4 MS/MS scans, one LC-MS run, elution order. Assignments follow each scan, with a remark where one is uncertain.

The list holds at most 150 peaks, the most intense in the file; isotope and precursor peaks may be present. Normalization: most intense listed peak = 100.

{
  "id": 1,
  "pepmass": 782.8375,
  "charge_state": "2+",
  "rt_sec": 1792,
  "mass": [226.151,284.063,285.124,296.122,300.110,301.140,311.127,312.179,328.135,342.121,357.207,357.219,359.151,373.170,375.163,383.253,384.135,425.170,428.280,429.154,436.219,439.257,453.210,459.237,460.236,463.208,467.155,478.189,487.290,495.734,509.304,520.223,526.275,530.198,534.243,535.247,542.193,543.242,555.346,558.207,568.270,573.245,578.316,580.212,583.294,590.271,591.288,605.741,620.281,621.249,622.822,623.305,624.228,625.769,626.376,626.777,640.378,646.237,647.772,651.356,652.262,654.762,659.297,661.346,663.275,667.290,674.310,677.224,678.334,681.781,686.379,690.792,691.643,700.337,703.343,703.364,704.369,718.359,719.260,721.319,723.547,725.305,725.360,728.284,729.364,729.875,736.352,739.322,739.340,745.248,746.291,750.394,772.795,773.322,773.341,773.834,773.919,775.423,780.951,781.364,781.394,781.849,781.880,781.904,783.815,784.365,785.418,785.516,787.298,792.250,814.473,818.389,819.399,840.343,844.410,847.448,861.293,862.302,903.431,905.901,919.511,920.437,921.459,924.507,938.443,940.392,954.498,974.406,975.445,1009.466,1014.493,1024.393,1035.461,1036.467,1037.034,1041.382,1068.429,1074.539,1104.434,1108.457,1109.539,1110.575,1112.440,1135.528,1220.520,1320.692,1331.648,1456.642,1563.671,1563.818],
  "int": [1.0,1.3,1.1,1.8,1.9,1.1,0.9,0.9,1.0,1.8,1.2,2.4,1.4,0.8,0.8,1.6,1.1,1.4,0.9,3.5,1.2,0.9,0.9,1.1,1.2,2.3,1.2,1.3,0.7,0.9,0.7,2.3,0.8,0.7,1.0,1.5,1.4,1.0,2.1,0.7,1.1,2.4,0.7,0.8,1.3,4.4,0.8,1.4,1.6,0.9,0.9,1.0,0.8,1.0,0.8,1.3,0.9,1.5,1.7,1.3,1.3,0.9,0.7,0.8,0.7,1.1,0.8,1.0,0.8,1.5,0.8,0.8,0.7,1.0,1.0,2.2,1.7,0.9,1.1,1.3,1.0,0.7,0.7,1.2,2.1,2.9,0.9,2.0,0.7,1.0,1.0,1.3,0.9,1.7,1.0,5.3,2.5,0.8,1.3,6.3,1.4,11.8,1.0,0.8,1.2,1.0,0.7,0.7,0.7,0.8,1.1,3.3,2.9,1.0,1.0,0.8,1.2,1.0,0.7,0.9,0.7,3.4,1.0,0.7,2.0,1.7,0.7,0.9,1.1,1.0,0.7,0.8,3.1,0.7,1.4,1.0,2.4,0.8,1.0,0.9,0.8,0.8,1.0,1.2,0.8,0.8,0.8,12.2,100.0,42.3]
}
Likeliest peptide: SPEDTDTDLMFHR via the M+1 peak
Probability correct: 50%
Annotated peaks:
- b3-H2O, 296.122
- y2, 312.179
- b4, 429.154
- y3, 459.237
- b5, 530.198
- y9(2+), 568.270
- y4-NH3, 573.245
- y4, 590.271
- y10(2+), 625.769
- y11-NH3(2+), 681.781
- y5, 703.364
- y5+i, 704.369
- b7-H2O, 728.284
- b7, 746.291
- precursor-H2O(2+), 773.322
- precursor-NH3(2+), 773.834
- y6, 818.389
- y6+i, 819.399
- b8, 861.293
- b8+i, 862.302
- y9, 1135.528

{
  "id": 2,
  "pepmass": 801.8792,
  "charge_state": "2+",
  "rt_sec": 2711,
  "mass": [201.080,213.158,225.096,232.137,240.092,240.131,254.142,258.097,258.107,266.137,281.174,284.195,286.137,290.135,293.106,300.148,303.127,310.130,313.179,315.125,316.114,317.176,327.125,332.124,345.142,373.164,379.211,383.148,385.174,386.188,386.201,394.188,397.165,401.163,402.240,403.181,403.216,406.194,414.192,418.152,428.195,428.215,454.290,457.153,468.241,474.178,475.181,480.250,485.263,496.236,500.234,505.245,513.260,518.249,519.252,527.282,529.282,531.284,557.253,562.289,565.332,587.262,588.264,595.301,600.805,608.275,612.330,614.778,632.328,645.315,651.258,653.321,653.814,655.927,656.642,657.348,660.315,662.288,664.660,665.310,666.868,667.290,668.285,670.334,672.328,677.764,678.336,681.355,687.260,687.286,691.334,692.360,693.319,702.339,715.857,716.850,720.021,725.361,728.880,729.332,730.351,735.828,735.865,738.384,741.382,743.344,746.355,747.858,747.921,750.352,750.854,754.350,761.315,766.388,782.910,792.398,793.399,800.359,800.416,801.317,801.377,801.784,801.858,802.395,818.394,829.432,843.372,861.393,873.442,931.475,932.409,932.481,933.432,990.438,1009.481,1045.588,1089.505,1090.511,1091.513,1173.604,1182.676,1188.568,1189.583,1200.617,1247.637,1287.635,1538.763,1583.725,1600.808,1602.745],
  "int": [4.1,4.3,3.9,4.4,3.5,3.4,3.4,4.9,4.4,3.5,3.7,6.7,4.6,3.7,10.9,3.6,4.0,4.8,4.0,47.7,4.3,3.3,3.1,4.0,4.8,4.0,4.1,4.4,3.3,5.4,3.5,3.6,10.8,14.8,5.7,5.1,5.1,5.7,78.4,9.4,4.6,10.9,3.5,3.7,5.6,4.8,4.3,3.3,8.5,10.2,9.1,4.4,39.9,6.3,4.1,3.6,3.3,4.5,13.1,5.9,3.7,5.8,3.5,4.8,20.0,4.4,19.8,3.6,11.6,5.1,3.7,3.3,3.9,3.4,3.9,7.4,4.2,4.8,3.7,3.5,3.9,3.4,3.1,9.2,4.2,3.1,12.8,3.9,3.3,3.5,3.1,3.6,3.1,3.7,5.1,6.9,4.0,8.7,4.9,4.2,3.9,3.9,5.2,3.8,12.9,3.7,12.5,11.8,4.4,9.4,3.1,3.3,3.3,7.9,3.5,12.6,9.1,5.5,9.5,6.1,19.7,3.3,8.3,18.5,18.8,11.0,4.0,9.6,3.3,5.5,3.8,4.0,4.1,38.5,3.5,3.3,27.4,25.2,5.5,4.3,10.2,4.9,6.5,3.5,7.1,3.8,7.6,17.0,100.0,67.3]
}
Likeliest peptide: NAEVVVEDEVDLDR via the M+1 peak
Probability correct: 99%
Explained intensity: 32% | Bonds covered: 7 of 13
Annotated peaks:
- b3, 315.125
- y3-NH3, 386.201
- b4-NH3, 397.165
- b4, 414.192
- b5-NH3, 496.236
- y4-H2O, 500.234
- b5, 513.260
- y4, 518.249
- y4+i, 519.252
- b6-NH3, 595.301
- b6, 612.330
- y6-NH3, 729.332
- y13-NH3(2+), 735.865
- b7, 741.382
- y6, 746.355
- precursor(2+), 801.377
- y7-H2O, 843.372
- y7, 861.393
- y8, 990.438
- y9, 1089.505
- y9+i, 1090.511
- y9+2i, 1091.513
- y10, 1188.568
- y11, 1287.635

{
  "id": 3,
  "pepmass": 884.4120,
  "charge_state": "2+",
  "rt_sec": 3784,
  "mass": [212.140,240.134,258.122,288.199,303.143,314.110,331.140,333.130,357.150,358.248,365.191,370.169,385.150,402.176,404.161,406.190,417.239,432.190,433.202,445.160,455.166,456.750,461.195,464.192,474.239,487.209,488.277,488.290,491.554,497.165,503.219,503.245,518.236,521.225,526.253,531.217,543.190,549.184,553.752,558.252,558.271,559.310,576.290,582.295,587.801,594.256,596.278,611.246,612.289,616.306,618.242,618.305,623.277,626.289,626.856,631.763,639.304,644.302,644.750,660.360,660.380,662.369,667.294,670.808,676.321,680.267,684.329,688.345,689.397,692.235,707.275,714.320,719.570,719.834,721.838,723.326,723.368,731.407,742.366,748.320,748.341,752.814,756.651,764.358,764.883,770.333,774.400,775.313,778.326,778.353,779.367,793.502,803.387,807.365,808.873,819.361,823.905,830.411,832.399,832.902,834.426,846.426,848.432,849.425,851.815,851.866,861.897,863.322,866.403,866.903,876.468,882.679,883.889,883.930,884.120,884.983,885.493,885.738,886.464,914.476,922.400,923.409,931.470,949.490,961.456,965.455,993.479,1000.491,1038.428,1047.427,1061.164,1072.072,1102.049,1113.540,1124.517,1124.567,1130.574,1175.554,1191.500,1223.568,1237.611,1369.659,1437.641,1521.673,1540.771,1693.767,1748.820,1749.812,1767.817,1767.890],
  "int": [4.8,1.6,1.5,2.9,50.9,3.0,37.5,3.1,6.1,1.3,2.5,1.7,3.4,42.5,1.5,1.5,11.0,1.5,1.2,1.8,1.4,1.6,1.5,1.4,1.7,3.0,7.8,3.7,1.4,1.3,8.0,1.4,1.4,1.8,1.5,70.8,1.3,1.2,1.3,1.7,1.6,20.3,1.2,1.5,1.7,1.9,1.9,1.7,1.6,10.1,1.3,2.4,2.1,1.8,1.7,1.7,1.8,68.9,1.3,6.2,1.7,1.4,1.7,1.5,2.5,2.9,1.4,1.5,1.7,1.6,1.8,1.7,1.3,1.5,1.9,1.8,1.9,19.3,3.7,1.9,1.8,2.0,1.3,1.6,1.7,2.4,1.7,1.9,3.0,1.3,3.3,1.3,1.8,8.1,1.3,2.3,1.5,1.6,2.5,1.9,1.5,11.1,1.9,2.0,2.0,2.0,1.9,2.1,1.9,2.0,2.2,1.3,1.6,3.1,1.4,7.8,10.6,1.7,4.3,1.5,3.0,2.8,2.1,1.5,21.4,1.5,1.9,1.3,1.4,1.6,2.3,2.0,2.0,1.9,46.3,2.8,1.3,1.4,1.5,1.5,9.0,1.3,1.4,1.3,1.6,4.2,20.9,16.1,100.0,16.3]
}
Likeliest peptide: [Carbamidomethyl]-C[Carbamidomethyl]IAEIYDDATAAEIR
Probability correct: 75%
Annotated peaks:
- y2, 288.199
- a2, 303.143
- b2, 331.140
- b3, 402.176
- internal EIY, 406.190
- y3, 417.239
- y4, 488.277
- b4, 531.217
- y10-H2O(2+), 553.752
- y5, 559.310
- a5, 616.306
- b5-H2O, 626.289
- b5, 644.302
- y6, 660.360
- y7, 731.407
- a6, 779.367
- b6, 807.365
- y8, 846.426
- b7, 922.400
- b7+i, 923.409
- y9, 961.456
- y10, 1124.517
- b10-H2O, 1191.500
- y11, 1237.611
- precursor, 1767.817

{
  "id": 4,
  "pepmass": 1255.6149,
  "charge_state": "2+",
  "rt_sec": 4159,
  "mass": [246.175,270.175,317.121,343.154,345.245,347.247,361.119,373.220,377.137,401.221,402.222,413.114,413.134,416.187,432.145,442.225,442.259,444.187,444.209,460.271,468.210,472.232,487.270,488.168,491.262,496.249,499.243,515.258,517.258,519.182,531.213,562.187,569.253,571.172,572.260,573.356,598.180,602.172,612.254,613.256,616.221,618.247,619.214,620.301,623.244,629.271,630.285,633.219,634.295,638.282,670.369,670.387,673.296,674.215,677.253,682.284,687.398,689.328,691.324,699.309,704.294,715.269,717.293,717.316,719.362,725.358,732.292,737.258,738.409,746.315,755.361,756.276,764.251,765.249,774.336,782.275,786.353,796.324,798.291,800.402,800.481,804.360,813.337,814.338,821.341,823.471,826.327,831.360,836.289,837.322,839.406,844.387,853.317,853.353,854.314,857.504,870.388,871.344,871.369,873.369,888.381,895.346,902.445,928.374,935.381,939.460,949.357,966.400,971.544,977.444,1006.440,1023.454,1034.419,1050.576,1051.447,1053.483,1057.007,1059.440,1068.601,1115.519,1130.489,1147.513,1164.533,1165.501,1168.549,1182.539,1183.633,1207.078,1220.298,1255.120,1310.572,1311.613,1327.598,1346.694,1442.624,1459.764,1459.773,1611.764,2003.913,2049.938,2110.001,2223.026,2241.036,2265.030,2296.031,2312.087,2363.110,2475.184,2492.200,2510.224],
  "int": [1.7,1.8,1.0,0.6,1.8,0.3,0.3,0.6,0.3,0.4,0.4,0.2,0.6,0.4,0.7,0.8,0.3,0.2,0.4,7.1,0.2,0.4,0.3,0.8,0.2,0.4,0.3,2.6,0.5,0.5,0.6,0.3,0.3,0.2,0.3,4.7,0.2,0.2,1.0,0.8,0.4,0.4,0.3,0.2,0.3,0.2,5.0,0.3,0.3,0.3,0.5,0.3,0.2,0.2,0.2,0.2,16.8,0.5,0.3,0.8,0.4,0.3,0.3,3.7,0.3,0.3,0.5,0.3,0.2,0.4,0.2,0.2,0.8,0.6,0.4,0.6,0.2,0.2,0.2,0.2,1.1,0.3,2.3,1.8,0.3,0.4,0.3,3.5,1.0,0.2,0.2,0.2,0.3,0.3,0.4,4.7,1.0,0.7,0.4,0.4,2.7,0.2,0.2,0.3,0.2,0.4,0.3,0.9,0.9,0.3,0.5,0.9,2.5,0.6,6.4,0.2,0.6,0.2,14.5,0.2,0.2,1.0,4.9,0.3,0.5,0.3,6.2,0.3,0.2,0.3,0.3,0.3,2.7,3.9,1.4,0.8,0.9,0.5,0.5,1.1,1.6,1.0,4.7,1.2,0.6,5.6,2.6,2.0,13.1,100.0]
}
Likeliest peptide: no reliable match

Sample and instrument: Digest: trypsin.